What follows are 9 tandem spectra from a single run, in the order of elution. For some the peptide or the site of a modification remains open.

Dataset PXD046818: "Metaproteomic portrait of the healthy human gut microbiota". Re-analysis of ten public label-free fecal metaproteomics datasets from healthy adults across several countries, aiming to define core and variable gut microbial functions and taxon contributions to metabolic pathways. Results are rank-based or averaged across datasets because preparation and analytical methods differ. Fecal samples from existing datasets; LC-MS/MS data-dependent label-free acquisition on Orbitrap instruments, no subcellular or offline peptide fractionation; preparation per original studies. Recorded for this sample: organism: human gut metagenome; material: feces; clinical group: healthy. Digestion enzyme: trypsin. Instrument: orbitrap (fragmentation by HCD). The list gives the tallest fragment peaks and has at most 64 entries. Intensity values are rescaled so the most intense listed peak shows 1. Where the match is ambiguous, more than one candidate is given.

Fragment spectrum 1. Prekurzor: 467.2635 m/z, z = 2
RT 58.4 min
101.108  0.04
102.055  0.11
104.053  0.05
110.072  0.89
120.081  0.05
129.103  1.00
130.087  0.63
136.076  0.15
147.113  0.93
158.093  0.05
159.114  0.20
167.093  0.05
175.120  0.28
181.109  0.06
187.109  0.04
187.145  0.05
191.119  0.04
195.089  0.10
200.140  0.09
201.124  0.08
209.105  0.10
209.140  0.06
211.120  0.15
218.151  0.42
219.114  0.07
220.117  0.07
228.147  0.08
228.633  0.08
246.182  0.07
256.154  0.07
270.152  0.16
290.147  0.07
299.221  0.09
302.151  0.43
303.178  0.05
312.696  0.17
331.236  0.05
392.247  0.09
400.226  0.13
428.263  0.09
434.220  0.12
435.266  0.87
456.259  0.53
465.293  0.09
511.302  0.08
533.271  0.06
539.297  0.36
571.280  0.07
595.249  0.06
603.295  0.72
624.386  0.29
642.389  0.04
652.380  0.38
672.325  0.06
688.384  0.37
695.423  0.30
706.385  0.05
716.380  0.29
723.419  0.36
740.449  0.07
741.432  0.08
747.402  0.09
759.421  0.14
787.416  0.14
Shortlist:
1. ARVEM(+15.99)LAK, probability 0.99
Chemical formula: C39H72N12O12S
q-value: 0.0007
Residues the ladder does not order: A1-R2, V3-E4
Peak assignments:
101.108  0.04 "immonium K"
102.055  0.11 "immonium E"
104.053  0.05 "immonium M"
110.072  0.89 "unassigned"
120.081  0.05 "unassigned"
129.103  1.00 "y1-H2O"
130.087  0.63 "y1-NH3"
136.076  0.15 "unassigned"
147.113  0.93 "y1"
158.093  0.05 "unassigned"
159.114  0.20 "unassigned"
167.093  0.05 "unassigned"
175.120  0.28 "unassigned"
181.109  0.06 "unassigned"
187.109  0.04 "unassigned"
187.145  0.05 "unassigned"
191.119  0.04 "unassigned"
195.089  0.10 "unassigned"
200.140  0.09 "y2-H2O"
201.124  0.08 "y2-NH3"
209.105  0.10 "unassigned"
209.140  0.06 "unassigned"
211.120  0.15 "b2-NH3"
218.151  0.42 "y2"
219.114  0.07 "unassigned"
220.117  0.07 "b4-NH3++"
228.147  0.08 "b2"
228.633  0.08 "b4++"
246.182  0.07 "unassigned"
256.154  0.07 "unassigned"
270.152  0.16 "unassigned"
290.147  0.07 "unassigned"
299.221  0.09 "a3"
302.151  0.43 "b5++"
303.178  0.05 "unassigned"
312.696  0.17 "unassigned"
331.236  0.05 "y3"
392.247  0.09 "unassigned"
400.226  0.13 "unassigned"
428.263  0.09 "a4"
434.220  0.12 "unassigned"
435.266  0.87 "prec-CH4SO++"
456.259  0.53 "b4"
465.293  0.09 "unassigned"
511.302  0.08 "unassigned"
533.271  0.06 "unassigned"
539.297  0.36 "b5-CH4SO"
571.280  0.07 "unassigned"
595.249  0.06 "unassigned"
603.295  0.72 "b5"
624.386  0.29 "unassigned"
642.389  0.04 "y6-CH4SO"
652.380  0.38 "b6-CH4SO"
672.325  0.06 "unassigned"
688.384  0.37 "a6"
695.423  0.30 "unassigned"
706.385  0.05 "y6"
716.380  0.29 "b6"
723.419  0.36 "b7-CH4SO"
740.449  0.07 "unassigned"
741.432  0.08 "unassigned"
747.402  0.09 "unassigned"
759.421  0.14 "a7"
787.416  0.14 "b7"

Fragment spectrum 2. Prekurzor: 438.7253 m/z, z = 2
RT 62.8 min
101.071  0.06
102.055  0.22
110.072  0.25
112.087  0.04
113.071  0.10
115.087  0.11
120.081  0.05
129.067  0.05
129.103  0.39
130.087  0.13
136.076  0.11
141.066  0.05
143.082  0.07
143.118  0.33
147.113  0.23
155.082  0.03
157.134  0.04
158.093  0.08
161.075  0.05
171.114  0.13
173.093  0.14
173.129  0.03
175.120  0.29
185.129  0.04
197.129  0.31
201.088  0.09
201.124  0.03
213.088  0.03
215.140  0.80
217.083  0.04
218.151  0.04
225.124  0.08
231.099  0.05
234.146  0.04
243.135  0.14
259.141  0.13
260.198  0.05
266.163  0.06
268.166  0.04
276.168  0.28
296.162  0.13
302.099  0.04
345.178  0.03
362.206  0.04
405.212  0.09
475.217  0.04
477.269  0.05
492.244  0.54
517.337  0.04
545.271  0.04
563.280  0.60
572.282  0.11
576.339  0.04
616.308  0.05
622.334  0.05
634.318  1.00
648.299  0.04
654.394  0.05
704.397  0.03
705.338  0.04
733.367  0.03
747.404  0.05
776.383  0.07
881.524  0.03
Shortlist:
1. ELAASETR, probability 0.99
Chemical formula: C35H61N11O15
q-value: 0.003
Residues the ladder does not order: none
Peak assignments:
101.071  0.06 "unassigned"
102.055  0.22 "a1"
110.072  0.25 "unassigned"
112.087  0.04 "immonium R-NH3"
113.071  0.10 "unassigned"
115.087  0.11 "int AA-CO"
120.081  0.05 "unassigned"
129.067  0.05 "unassigned"
129.103  0.39 "unassigned"
130.087  0.13 "unassigned"
136.076  0.11 "unassigned"
141.066  0.05 "unassigned"
143.082  0.07 "int AA"
143.118  0.33 "unassigned"
147.113  0.23 "unassigned"
155.082  0.03 "unassigned"
157.134  0.04 "int LA-CO"
158.093  0.08 "y1-NH3"
161.075  0.05 "unassigned"
171.114  0.13 "unassigned"
173.093  0.14 "unassigned"
173.129  0.03 "unassigned"
175.120  0.29 "y1"
185.129  0.04 "int LA"
197.129  0.31 "unassigned"
201.088  0.09 "unassigned"
201.124  0.03 "unassigned"
213.088  0.03 "int ET-H2O"
215.140  0.80 "a2"
217.083  0.04 "int SE"
218.151  0.04 "unassigned"
225.124  0.08 "b2-H2O"
231.099  0.05 "int ET"
234.146  0.04 "unassigned"
243.135  0.14 "b2"
259.141  0.13 "y2-NH3"
260.198  0.05 "unassigned"
266.163  0.06 "unassigned"
268.166  0.04 "unassigned"
276.168  0.28 "y2"
296.162  0.13 "b3-H2O"
302.099  0.04 "unassigned"
345.178  0.03 "unassigned"
362.206  0.04 "unassigned"
405.212  0.09 "y3"
475.217  0.04 "y4-NH3"
477.269  0.05 "unassigned"
492.244  0.54 "y4"
517.337  0.04 "unassigned"
545.271  0.04 "y5-H2O"
563.280  0.60 "y5"
572.282  0.11 "unassigned"
576.339  0.04 "unassigned"
616.308  0.05 "y6-H2O"
622.334  0.05 "unassigned"
634.318  1.00 "y6"
648.299  0.04 "unassigned"
654.394  0.05 "unassigned"
704.397  0.03 "unassigned"
705.338  0.04 "unassigned"
733.367  0.03 "unassigned"
747.404  0.05 "y7"
776.383  0.07 "unassigned"
881.524  0.03 "unassigned"

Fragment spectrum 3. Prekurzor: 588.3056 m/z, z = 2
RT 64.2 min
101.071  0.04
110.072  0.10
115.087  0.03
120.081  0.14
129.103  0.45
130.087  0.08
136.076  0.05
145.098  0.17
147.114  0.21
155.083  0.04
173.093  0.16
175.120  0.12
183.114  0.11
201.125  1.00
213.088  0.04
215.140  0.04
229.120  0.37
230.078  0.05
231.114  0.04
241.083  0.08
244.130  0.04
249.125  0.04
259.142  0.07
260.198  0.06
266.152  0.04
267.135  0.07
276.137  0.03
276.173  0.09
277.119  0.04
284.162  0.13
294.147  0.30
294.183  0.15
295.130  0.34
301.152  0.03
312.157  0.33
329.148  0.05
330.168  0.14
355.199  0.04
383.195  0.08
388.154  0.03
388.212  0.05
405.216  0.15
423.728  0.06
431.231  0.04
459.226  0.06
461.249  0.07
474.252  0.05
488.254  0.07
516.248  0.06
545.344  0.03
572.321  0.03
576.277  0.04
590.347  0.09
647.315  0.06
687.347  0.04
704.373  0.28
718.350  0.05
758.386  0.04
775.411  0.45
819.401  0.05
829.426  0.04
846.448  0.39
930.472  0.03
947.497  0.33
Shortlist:
1. DLTAADGQTRK, probability 0.99
Chemical formula: C47H82N16O19
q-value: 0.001
Residues the ladder does not order: D1-L2, D6-R10
Peak assignments:
101.071  0.04 "immonium Q"
110.072  0.10 "unassigned"
115.087  0.03 "unassigned"
120.081  0.14 "unassigned"
129.103  0.45 "y1-H2O"
130.087  0.08 "y1-NH3"
136.076  0.05 "unassigned"
145.098  0.17 "int TA-CO"
147.114  0.21 "y1"
155.083  0.04 "int TA-H2O"
173.093  0.16 "int TA"
175.120  0.12 "unassigned"
183.114  0.11 "unassigned"
201.125  1.00 "a2"
213.088  0.04 "unassigned"
215.140  0.04 "int LT"
229.120  0.37 "b2"
230.078  0.05 "unassigned"
231.114  0.04 "unassigned"
241.083  0.08 "unassigned"
244.130  0.04 "int TAA"
249.125  0.04 "unassigned"
259.142  0.07 "unassigned"
260.198  0.06 "unassigned"
266.152  0.04 "unassigned"
267.135  0.07 "unassigned"
276.137  0.03 "unassigned"
276.173  0.09 "unassigned"
277.119  0.04 "unassigned"
284.162  0.13 "unassigned"
294.147  0.30 "unassigned"
294.183  0.15 "unassigned"
295.130  0.34 "unassigned"
301.152  0.03 "unassigned"
312.157  0.33 "b3-H2O"
329.148  0.05 "unassigned"
330.168  0.14 "b3"
355.199  0.04 "unassigned"
383.195  0.08 "b4-H2O"
388.154  0.03 "unassigned"
388.212  0.05 "y7++"
405.216  0.15 "unassigned"
423.728  0.06 "y8++"
431.231  0.04 "unassigned"
459.226  0.06 "unassigned"
461.249  0.07 "unassigned"
474.252  0.05 "y9++"
488.254  0.07 "unassigned"
516.248  0.06 "unassigned"
545.344  0.03 "unassigned"
572.321  0.03 "y5-NH3"
576.277  0.04 "unassigned"
590.347  0.09 "unassigned"
647.315  0.06 "unassigned"
687.347  0.04 "y6-NH3"
704.373  0.28 "y6"
718.350  0.05 "unassigned"
758.386  0.04 "y7-NH3"
775.411  0.45 "y7"
819.401  0.05 "unassigned"
829.426  0.04 "y8-NH3"
846.448  0.39 "y8"
930.472  0.03 "y9-NH3"
947.497  0.33 "y9"

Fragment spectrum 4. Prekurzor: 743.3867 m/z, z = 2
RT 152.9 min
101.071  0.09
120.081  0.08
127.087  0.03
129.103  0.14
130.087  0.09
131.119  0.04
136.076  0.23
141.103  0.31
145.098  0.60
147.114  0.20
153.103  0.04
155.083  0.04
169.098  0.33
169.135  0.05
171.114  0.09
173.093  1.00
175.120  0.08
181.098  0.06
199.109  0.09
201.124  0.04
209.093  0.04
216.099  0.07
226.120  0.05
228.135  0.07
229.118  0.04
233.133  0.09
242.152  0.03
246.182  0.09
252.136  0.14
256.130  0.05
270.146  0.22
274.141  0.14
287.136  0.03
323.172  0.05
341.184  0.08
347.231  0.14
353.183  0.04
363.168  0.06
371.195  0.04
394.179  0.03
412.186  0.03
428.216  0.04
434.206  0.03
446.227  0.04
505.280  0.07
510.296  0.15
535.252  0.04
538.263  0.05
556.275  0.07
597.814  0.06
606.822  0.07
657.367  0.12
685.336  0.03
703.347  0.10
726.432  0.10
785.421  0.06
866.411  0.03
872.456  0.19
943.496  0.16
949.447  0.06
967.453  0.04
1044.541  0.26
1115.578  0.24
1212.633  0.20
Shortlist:
1. TATPATASQFYTVK, probability 0.99
Chemical formula: C67H104N16O22
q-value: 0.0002
Residues the ladder does not order: T1-A2
Peak assignments:
101.071  0.09 "immonium Q"
120.081  0.08 "immonium F"
127.087  0.03 "unassigned"
129.103  0.14 "y1-H2O"
130.087  0.09 "y1-NH3"
131.119  0.04 "unassigned"
136.076  0.23 "immonium Y"
141.103  0.31 "int PA-CO"
145.098  0.60 "a2"
147.114  0.20 "y1"
153.103  0.04 "unassigned"
155.083  0.04 "b2-H2O"
169.098  0.33 "int PA"
169.135  0.05 "unassigned"
171.114  0.09 "int TP-CO"
173.093  1.00 "b2"
175.120  0.08 "unassigned"
181.098  0.06 "int TP-H2O"
199.109  0.09 "int TP"
201.124  0.04 "int TV"
209.093  0.04 "unassigned"
216.099  0.07 "int SQ"
226.120  0.05 "unassigned"
228.135  0.07 "unassigned"
229.118  0.04 "unassigned"
233.133  0.09 "unassigned"
242.152  0.03 "unassigned"
246.182  0.09 "y2"
252.136  0.14 "int ATP-H2O"
256.130  0.05 "b3-H2O"
270.146  0.22 "int ATP"
274.141  0.14 "b3"
287.136  0.03 "int ASQ"
323.172  0.05 "unassigned"
341.184  0.08 "int ATPA"
347.231  0.14 "y3"
353.183  0.04 "b4-H2O"
363.168  0.06 "int SQF"
371.195  0.04 "b4"
394.179  0.03 "int FYT-H2O"
412.186  0.03 "int FYT"
428.216  0.04 "y7-NH3++"
434.206  0.03 "int ASQF"
446.227  0.04 "unassigned"
505.280  0.07 "unassigned"
510.296  0.15 "y4"
535.252  0.04 "unassigned"
538.263  0.05 "unassigned"
556.275  0.07 "int PATASQ"
597.814  0.06 "y11-H2O++"
606.822  0.07 "y11++"
657.367  0.12 "y5"
685.336  0.03 "unassigned"
703.347  0.10 "unassigned"
726.432  0.10 "unassigned"
785.421  0.06 "y6"
866.411  0.03 "unassigned"
872.456  0.19 "y7"
943.496  0.16 "y8"
949.447  0.06 "unassigned"
967.453  0.04 "unassigned"
1044.541  0.26 "y9"
1115.578  0.24 "y10"
1212.633  0.20 "y11"

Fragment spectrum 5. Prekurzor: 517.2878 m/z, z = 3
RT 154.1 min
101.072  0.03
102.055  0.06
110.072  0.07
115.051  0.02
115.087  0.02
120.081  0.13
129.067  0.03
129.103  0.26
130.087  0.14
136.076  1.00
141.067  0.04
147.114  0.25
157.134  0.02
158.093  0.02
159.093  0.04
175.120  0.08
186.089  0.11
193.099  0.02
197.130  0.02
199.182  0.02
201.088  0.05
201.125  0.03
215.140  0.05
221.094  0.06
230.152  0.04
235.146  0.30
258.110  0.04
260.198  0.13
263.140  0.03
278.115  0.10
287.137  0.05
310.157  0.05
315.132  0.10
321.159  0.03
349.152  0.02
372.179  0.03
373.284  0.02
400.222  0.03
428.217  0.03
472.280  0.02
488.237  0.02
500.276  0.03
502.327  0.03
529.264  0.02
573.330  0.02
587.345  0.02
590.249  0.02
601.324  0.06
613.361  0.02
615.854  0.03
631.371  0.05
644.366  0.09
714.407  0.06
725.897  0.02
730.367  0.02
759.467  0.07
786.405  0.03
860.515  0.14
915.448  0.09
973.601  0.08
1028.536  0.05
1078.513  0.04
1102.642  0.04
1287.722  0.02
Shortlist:
1. VYGGAELTKEEILK, probability 0.99
Chemical formula: C70H116N16O23
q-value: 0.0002
Residues the ladder does not order: none
Peak assignments:
101.072  0.03 "int GA-CO"
102.055  0.06 "immonium E"
110.072  0.07 "unassigned"
115.051  0.02 "int GG"
115.087  0.02 "unassigned"
120.081  0.13 "unassigned"
129.067  0.03 "int GA"
129.103  0.26 "y1-H2O"
130.087  0.14 "y1-NH3"
136.076  1.00 "immonium Y"
141.067  0.04 "unassigned"
147.114  0.25 "y1"
157.134  0.02 "unassigned"
158.093  0.02 "unassigned"
159.093  0.04 "unassigned"
175.120  0.08 "unassigned"
186.089  0.11 "int GGA"
193.099  0.02 "int YG-CO"
197.130  0.02 "int LT-H2O"
199.182  0.02 "unassigned"
201.088  0.05 "int AE"
201.125  0.03 "unassigned"
215.140  0.05 "int LT"
221.094  0.06 "int YG"
230.152  0.04 "int TK"
235.146  0.30 "a2"
258.110  0.04 "int GAE"
260.198  0.13 "y2"
263.140  0.03 "b2"
278.115  0.10 "int YGG"
287.137  0.05 "unassigned"
310.157  0.05 "unassigned"
315.132  0.10 "int GGAE"
321.159  0.03 "unassigned"
349.152  0.02 "int YGGA"
372.179  0.03 "int EEI"
373.284  0.02 "y3"
400.222  0.03 "unassigned"
428.217  0.03 "unassigned"
472.280  0.02 "int ELTK"
488.237  0.02 "int TKEE"
500.276  0.03 "int KEEI"
502.327  0.03 "y4"
529.264  0.02 "unassigned"
573.330  0.02 "unassigned"
587.345  0.02 "y10++"
590.249  0.02 "unassigned"
601.324  0.06 "unassigned"
613.361  0.02 "y5-H2O"
615.854  0.03 "y11++"
631.371  0.05 "y5"
644.366  0.09 "y12++"
714.407  0.06 "unassigned"
725.897  0.02 "y13++"
730.367  0.02 "unassigned"
759.467  0.07 "y6"
786.405  0.03 "unassigned"
860.515  0.14 "y7"
915.448  0.09 "unassigned"
973.601  0.08 "y8"
1028.536  0.05 "unassigned"
1078.513  0.04 "unassigned"
1102.642  0.04 "y9"
1287.722  0.02 "y12"

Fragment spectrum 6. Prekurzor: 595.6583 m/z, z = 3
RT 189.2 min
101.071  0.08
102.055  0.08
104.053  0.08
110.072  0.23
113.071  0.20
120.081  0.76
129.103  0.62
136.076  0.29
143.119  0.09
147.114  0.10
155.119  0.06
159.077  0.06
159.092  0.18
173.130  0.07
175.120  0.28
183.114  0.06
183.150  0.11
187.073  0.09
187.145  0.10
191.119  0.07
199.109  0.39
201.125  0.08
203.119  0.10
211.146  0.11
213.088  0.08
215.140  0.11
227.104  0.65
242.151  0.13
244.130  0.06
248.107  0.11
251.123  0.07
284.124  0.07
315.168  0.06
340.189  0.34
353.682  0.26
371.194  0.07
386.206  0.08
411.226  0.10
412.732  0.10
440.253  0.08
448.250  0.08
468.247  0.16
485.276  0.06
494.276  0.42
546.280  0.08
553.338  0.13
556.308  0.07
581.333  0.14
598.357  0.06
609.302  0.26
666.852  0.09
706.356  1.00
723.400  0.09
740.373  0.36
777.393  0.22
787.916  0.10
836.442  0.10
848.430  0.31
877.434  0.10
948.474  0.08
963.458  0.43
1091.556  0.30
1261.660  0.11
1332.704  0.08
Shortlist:
1. IPELAGIKDAAPDATFR, probability 0.99
Chemical formula: C80H129N21O25
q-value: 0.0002
Residues the ladder does not order: A14-F16
Peak assignments:
101.071  0.08 "unassigned"
102.055  0.08 "immonium E"
104.053  0.08 "unassigned"
110.072  0.23 "unassigned"
113.071  0.20 "unassigned"
120.081  0.76 "immonium F"
129.103  0.62 "unassigned"
136.076  0.29 "unassigned"
143.119  0.09 "unassigned"
147.114  0.10 "unassigned"
155.119  0.06 "unassigned"
159.077  0.06 "int DA-CO"
159.092  0.18 "unassigned"
173.130  0.07 "unassigned"
175.120  0.28 "y1"
183.114  0.06 "unassigned"
183.150  0.11 "a2"
187.073  0.09 "int DA"
187.145  0.10 "unassigned"
191.119  0.07 "unassigned"
199.109  0.39 "int PE-CO"
201.125  0.08 "unassigned"
203.119  0.10 "y3-H2O++"
211.146  0.11 "b2"
213.088  0.08 "int PD"
215.140  0.11 "unassigned"
227.104  0.65 "int PE"
242.151  0.13 "int LAG"
244.130  0.06 "int KD"
248.107  0.11 "unassigned"
251.123  0.07 "unassigned"
284.124  0.07 "int APD"
315.168  0.06 "int KDA"
340.189  0.34 "b3"
353.682  0.26 "y6++"
371.194  0.07 "int ELAG"
386.206  0.08 "int KDAA"
411.226  0.10 "int PELA"
412.732  0.10 "unassigned"
440.253  0.08 "unassigned"
448.250  0.08 "unassigned"
468.247  0.16 "int PELAG"
485.276  0.06 "unassigned"
494.276  0.42 "y4"
546.280  0.08 "y10++"
553.338  0.13 "a6"
556.308  0.07 "unassigned"
581.333  0.14 "b6"
598.357  0.06 "unassigned"
609.302  0.26 "y5"
666.852  0.09 "y13++"
706.356  1.00 "y6"
723.400  0.09 "y14++"
740.373  0.36 "unassigned"
777.393  0.22 "y7"
787.916  0.10 "y15++"
836.442  0.10 "y16++"
848.430  0.31 "y8"
877.434  0.10 "unassigned"
948.474  0.08 "unassigned"
963.458  0.43 "y9"
1091.556  0.30 "y10"
1261.660  0.11 "y12"
1332.704  0.08 "y13"

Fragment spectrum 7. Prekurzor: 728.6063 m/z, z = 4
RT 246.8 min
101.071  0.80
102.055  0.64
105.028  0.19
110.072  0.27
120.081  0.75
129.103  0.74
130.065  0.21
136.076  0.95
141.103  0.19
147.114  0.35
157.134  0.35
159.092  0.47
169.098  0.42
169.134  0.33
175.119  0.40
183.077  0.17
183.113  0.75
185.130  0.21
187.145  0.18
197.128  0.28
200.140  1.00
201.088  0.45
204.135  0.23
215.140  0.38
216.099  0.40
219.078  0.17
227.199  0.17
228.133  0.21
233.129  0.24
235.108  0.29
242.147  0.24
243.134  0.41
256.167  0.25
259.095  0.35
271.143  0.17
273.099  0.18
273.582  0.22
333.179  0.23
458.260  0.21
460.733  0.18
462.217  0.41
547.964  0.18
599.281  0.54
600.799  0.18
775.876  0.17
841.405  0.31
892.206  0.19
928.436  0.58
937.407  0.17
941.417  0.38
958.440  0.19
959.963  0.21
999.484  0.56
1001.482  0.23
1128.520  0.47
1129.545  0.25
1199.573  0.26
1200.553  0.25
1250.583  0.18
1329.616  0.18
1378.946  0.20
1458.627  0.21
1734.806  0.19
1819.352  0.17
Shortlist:
1. QVEQEKSELQAALEEAEASLEHEEGK, probability 0.45
2. QVEQEKSEIQAALEEAEASLEHEEGK, probability 0.45
Peak assignments, taking the likeliest candidate:
101.071  0.80 "a1"
102.055  0.64 "immonium E"
105.028  0.19 "unassigned"
110.072  0.27 "immonium H"
120.081  0.75 "unassigned"
129.103  0.74 "y1-H2O"
130.065  0.21 "unassigned"
136.076  0.95 "unassigned"
141.103  0.19 "unassigned"
147.114  0.35 "y1"
157.134  0.35 "unassigned"
159.092  0.47 "unassigned"
169.098  0.42 "unassigned"
169.134  0.33 "unassigned"
175.119  0.40 "unassigned"
183.077  0.17 "unassigned"
183.113  0.75 "unassigned"
185.130  0.21 "unassigned"
187.145  0.18 "unassigned"
197.128  0.28 "unassigned"
200.140  1.00 "a2"
201.088  0.45 "unassigned"
204.135  0.23 "y2"
215.140  0.38 "unassigned"
216.099  0.40 "unassigned"
219.078  0.17 "unassigned"
227.199  0.17 "unassigned"
228.133  0.21 "b2"
233.129  0.24 "unassigned"
235.108  0.29 "unassigned"
242.147  0.24 "unassigned"
243.134  0.41 "unassigned"
256.167  0.25 "int AAL"
259.095  0.35 "unassigned"
271.143  0.17 "unassigned"
273.099  0.18 "unassigned"
273.582  0.22 "unassigned"
333.179  0.23 "y3"
458.260  0.21 "int KSEL"
460.733  0.18 "unassigned"
462.217  0.41 "y4"
547.964  0.18 "unassigned"
599.281  0.54 "y5"
600.799  0.18 "unassigned"
775.876  0.17 "unassigned"
841.405  0.31 "y7"
892.206  0.19 "unassigned"
928.436  0.58 "y8"
937.407  0.17 "unassigned"
941.417  0.38 "b8-NH3"
958.440  0.19 "b8"
959.963  0.21 "unassigned"
999.484  0.56 "y9"
1001.482  0.23 "unassigned"
1128.520  0.47 "y10"
1129.545  0.25 "unassigned"
1199.573  0.26 "b10"
1200.553  0.25 "unassigned"
1250.583  0.18 "unassigned"
1329.616  0.18 "unassigned"
1378.946  0.20 "unassigned"
1458.627  0.21 "unassigned"
1734.806  0.19 "unassigned"
1819.352  0.17 "unassigned"

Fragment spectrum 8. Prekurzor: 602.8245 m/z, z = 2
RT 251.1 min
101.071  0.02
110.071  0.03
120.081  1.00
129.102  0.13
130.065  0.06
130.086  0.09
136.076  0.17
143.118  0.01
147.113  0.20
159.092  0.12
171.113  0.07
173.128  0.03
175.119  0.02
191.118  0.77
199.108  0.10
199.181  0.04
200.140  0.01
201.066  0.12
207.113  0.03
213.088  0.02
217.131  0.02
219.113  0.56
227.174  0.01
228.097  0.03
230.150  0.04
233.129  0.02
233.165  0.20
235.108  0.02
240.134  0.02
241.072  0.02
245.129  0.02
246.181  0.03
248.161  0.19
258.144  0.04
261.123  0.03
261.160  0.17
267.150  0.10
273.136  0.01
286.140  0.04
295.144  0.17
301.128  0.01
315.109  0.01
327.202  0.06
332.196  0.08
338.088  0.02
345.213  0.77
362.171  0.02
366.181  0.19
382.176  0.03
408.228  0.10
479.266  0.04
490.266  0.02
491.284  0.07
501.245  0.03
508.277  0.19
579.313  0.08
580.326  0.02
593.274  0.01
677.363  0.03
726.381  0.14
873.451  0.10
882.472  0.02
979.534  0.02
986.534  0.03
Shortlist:
1. AFLFFAYPTK, probability 0.99
Chemical formula: C63H85N11O13
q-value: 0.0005
Residues the ladder does not order: A1-F2
Peak assignments:
101.071  0.02 "unassigned"
110.071  0.03 "unassigned"
120.081  1.00 "immonium F"
129.102  0.13 "y1-H2O"
130.065  0.06 "unassigned"
130.086  0.09 "y1-NH3"
136.076  0.17 "immonium Y"
143.118  0.01 "unassigned"
147.113  0.20 "y1"
159.092  0.12 "unassigned"
171.113  0.07 "int PT-CO"
173.128  0.03 "unassigned"
175.119  0.02 "unassigned"
191.118  0.77 "a2"
199.108  0.10 "int PT"
199.181  0.04 "unassigned"
200.140  0.01 "unassigned"
201.066  0.12 "unassigned"
207.113  0.03 "int AY-CO"
213.088  0.02 "unassigned"
217.131  0.02 "unassigned"
219.113  0.56 "b2"
227.174  0.01 "unassigned"
228.097  0.03 "unassigned"
230.150  0.04 "y2-H2O"
233.129  0.02 "int YP-CO"
233.165  0.20 "int FL-CO"
235.108  0.02 "int AY"
240.134  0.02 "unassigned"
241.072  0.02 "unassigned"
245.129  0.02 "unassigned"
246.181  0.03 "unassigned"
248.161  0.19 "y2"
258.144  0.04 "unassigned"
261.123  0.03 "int YP"
261.160  0.17 "int FL"
267.150  0.10 "int FF-CO"
273.136  0.01 "unassigned"
286.140  0.04 "unassigned"
295.144  0.17 "int FF"
301.128  0.01 "unassigned"
315.109  0.01 "unassigned"
327.202  0.06 "y3-H2O"
332.196  0.08 "b3"
338.088  0.02 "unassigned"
345.213  0.77 "y3"
362.171  0.02 "int YPT"
366.181  0.19 "int FFA"
382.176  0.03 "int FAY"
408.228  0.10 "int FLF"
479.266  0.04 "b4"
490.266  0.02 "y4-H2O"
491.284  0.07 "unassigned"
501.245  0.03 "unassigned"
508.277  0.19 "y4"
579.313  0.08 "y5"
580.326  0.02 "unassigned"
593.274  0.01 "unassigned"
677.363  0.03 "unassigned"
726.381  0.14 "y6"
873.451  0.10 "y7"
882.472  0.02 "unassigned"
979.534  0.02 "unassigned"
986.534  0.03 "y8"

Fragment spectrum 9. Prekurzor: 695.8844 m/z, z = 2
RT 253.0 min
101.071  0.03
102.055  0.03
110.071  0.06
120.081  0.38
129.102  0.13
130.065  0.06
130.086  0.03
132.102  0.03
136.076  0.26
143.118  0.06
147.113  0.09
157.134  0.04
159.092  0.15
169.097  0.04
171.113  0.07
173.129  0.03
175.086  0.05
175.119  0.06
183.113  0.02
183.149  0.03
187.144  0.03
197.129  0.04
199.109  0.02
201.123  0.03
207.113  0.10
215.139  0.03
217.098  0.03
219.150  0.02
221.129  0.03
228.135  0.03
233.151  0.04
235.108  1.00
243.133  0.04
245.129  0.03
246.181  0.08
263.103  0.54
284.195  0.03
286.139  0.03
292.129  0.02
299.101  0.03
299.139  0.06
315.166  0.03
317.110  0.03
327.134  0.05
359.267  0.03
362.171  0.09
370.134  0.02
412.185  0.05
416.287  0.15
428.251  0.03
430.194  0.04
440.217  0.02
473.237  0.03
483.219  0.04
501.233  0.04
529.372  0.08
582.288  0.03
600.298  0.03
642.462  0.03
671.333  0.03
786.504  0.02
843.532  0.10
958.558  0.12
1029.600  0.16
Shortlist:
1. DFVADGGSLIGLVK, probability 0.99
Chemical formula: C63H103N15O20
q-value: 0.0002
Residues the ladder does not order: D1-F2, G7-S8
Peak assignments:
101.071  0.03 "unassigned"
102.055  0.03 "unassigned"
110.071  0.06 "unassigned"
120.081  0.38 "immonium F"
129.102  0.13 "y1-H2O"
130.065  0.06 "unassigned"
130.086  0.03 "y1-NH3"
132.102  0.03 "unassigned"
136.076  0.26 "unassigned"
143.118  0.06 "int VA-CO"
147.113  0.09 "y1"
157.134  0.04 "unassigned"
159.092  0.15 "unassigned"
169.097  0.04 "unassigned"
171.113  0.07 "int VA"
173.129  0.03 "int SL-CO"
175.086  0.05 "unassigned"
175.119  0.06 "unassigned"
183.113  0.02 "int SL-H2O"
183.149  0.03 "unassigned"
187.144  0.03 "unassigned"
197.129  0.04 "unassigned"
199.109  0.02 "unassigned"
201.123  0.03 "int SL"
207.113  0.10 "unassigned"
215.139  0.03 "unassigned"
217.098  0.03 "unassigned"
219.150  0.02 "unassigned"
221.129  0.03 "unassigned"
228.135  0.03 "unassigned"
233.151  0.04 "unassigned"
235.108  1.00 "a2"
243.133  0.04 "unassigned"
245.129  0.03 "unassigned"
246.181  0.08 "y2"
263.103  0.54 "b2"
284.195  0.03 "int LIG"
286.139  0.03 "int VAD"
292.129  0.02 "unassigned"
299.101  0.03 "unassigned"
299.139  0.06 "unassigned"
315.166  0.03 "int GGSL"
317.110  0.03 "int DGGS"
327.134  0.05 "unassigned"
359.267  0.03 "y3"
362.171  0.09 "b3"
370.134  0.02 "unassigned"
412.185  0.05 "unassigned"
416.287  0.15 "y4"
428.251  0.03 "unassigned"
430.194  0.04 "unassigned"
440.217  0.02 "unassigned"
473.237  0.03 "unassigned"
483.219  0.04 "unassigned"
501.233  0.04 "unassigned"
529.372  0.08 "y5"
582.288  0.03 "unassigned"
600.298  0.03 "unassigned"
642.462  0.03 "y6"
671.333  0.03 "unassigned"
786.504  0.02 "y8"
843.532  0.10 "y9"
958.558  0.12 "y10"
1029.600  0.16 "y11"